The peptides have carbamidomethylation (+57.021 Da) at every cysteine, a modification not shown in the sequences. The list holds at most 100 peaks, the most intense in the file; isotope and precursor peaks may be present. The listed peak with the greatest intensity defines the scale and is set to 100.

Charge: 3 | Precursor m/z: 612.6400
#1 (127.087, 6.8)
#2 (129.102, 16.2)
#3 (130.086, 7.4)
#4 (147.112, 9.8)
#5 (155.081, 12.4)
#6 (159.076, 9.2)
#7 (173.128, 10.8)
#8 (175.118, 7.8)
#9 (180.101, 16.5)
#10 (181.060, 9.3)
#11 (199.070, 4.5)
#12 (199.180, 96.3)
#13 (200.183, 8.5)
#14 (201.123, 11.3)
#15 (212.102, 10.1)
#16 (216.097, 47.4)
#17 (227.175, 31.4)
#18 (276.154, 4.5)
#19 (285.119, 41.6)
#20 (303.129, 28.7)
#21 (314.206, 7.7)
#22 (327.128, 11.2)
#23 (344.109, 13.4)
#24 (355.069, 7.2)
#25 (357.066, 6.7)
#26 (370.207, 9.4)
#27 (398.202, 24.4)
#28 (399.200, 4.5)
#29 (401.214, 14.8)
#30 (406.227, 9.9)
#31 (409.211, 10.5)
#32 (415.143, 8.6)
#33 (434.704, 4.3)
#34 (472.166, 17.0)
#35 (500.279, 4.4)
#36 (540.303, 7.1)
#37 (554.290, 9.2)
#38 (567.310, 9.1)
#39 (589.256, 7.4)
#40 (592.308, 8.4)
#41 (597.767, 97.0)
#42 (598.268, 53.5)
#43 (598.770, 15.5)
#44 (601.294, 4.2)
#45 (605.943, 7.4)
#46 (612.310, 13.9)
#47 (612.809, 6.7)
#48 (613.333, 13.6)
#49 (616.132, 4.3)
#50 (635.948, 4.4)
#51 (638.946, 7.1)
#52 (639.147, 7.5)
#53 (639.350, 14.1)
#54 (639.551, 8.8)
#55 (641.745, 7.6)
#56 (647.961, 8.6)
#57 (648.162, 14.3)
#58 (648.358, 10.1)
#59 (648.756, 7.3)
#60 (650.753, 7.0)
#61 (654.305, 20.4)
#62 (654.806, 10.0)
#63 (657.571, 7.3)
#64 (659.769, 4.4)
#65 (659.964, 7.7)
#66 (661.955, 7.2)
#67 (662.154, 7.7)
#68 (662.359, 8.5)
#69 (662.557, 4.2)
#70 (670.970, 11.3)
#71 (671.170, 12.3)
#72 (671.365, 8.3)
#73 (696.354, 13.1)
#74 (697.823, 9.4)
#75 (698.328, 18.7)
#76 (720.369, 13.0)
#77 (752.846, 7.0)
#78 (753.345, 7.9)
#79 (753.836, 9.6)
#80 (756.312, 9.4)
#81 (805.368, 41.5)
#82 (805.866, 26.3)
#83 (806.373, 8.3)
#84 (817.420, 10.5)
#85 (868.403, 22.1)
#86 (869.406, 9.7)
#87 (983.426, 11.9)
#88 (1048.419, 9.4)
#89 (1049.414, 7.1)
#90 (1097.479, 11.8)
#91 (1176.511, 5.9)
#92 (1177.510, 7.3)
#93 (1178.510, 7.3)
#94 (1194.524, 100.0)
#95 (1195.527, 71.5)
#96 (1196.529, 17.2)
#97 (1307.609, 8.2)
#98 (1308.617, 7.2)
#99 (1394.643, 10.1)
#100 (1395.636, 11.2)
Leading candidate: LLSQSLPNDGDEKYEK - 0.99
Modifications: none; Monoisotopic mass: 1834.8949 Da; Intensity explained: 65%; Bond coverage: 12 of 15; Protein match: Programmed cell death protein 2-like (PDCD2L, Q9BRP1); Residues: 225-240; Species: Homo sapiens; Neutral mass: 1834.898 Da; Order not fixed by the main ion series: G10-D11, K13-Y14
Fragment assignments: y1-H2O+ = 129.10; y1-NH3+ = 130.09; y1+ = 147.11; int LS-CO = 173.13; a2+ = 199.18; a2+ iso1 = 200.18; int LS = 201.12; int PN = 212.10; int SQ = 216.10; b2+ = 227.18; y2+ = 276.15; int SQS-H2O = 285.12; int SQS = 303.13; b3+ = 314.21; int PND = 327.13; y7++ = 434.70; y4+ = 567.31; y10-NH3++ = 589.26; y10++ = 597.77; y10++ iso1 = 598.27; y10++ iso2 = 598.77; y11++ = 654.31; y11++ iso1 = 654.81; y5+ = 696.35; y12++ = 697.82; y13-H2O++ = 752.85; y13-NH3++ = 753.35; y14++ = 805.37; y14++ iso1 = 805.87; y14++ iso2 = 806.37; y7+ = 868.40; y7+ iso1 = 869.41; y8+ = 983.43; y9+ = 1097.48; y10-H2O+ = 1176.51; y10-H2O+ iso1 = 1177.51; y10-H2O+ iso2 = 1178.51; y10+ = 1194.52; y10+ iso1 = 1195.53; y10+ iso2 = 1196.53; y11+ = 1307.61; y11+ iso1 = 1308.62; y12+ = 1394.64; y12+ iso1 = 1395.64

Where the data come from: The sample material stems from Homo sapiens. The method of fragmentation was HCD.